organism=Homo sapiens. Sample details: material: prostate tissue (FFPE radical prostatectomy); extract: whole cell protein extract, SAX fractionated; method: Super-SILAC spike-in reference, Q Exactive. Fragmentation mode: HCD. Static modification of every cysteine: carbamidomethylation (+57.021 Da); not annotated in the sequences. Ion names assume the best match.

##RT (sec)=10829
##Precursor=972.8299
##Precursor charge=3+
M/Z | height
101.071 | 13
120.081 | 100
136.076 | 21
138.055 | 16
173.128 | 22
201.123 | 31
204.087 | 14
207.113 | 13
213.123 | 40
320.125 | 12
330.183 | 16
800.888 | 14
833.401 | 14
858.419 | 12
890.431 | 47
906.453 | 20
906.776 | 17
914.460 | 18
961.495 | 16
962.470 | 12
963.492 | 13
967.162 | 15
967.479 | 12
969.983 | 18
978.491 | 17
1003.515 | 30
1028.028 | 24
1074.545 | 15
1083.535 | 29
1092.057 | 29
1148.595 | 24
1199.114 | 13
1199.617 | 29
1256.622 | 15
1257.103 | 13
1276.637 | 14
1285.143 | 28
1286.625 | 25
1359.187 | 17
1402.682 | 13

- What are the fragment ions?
  y8 = 833.401, y9 +G = 890.431, y10 +L = 1003.515, y11 +A = 1074.545, y16²⁺ = 800.888, y18²⁺ +NI = 914.460, y19²⁺ +Q = 978.491, y20²⁺ +V = 1028.028, y21²⁺ +Q = 1092.057, y22²⁺ +L = 1148.595, y23²⁺ +T = 1199.114, y24²⁺ +D = 1256.622, y25²⁺ +G = 1285.143, b2 +LS = 201.123, b9 = 961.495, y19-NH3²⁺ = 969.983, y21-NH3²⁺ = 1083.535, y25-NH3²⁺ = 1276.637, b3-H2O = 330.183, a2 = 173.128, prec-NH3³⁺ = 967.162, internal FGD = 320.125, imm(Q) = 101.071, imm(F) = 120.081, y23²⁺+i = 1199.617

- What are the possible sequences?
  1) LSFGDTLQVQNIHGAFNALGGADRLTSN | 99%